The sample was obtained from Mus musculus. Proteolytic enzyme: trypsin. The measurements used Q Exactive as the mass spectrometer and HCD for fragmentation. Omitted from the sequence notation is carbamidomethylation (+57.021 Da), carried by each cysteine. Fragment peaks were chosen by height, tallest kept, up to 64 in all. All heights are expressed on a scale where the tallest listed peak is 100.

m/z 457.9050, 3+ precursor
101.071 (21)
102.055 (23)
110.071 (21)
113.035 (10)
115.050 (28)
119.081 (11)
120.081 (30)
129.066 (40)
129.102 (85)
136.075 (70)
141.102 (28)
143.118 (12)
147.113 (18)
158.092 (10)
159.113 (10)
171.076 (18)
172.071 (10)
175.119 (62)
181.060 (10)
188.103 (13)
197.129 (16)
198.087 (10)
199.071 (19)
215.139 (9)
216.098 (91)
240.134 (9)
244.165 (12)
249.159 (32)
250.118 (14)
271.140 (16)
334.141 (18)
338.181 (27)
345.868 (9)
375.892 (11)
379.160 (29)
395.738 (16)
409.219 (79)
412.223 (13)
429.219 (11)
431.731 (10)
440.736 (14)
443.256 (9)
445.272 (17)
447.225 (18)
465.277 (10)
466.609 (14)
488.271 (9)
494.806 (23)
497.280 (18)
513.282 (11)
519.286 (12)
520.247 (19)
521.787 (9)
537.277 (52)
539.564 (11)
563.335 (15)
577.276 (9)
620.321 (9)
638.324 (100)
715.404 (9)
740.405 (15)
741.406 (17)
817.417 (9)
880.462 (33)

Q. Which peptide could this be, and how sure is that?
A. TNYLK(+114.04)TQAYR
Confidence in the match: 0.99

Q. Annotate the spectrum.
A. 175.119 -> y1 | 338.181 -> y2 | 409.219 -> y3 | 537.277 -> y4 | 638.324 -> y5 | 880.462 -> y6 | 440.736 -> y6(2+) | 497.280 -> y7(2+) | 216.098 -> b2 | 379.160 -> b3 | 158.092 -> y1-NH3 | 520.247 -> y4-NH3 | 431.731 -> y6-H2O(2+) | 488.271 -> y7-H2O(2+) | 198.087 -> b2-H2O | 199.071 -> b2-NH3 | 817.417 -> b6-H2O | 188.103 -> a2 | 101.071 -> immonium Q | 136.075 -> immonium Y

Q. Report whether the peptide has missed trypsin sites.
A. Zero.

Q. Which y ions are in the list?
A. y1, y2, y3, y4, y5, y6 and y7.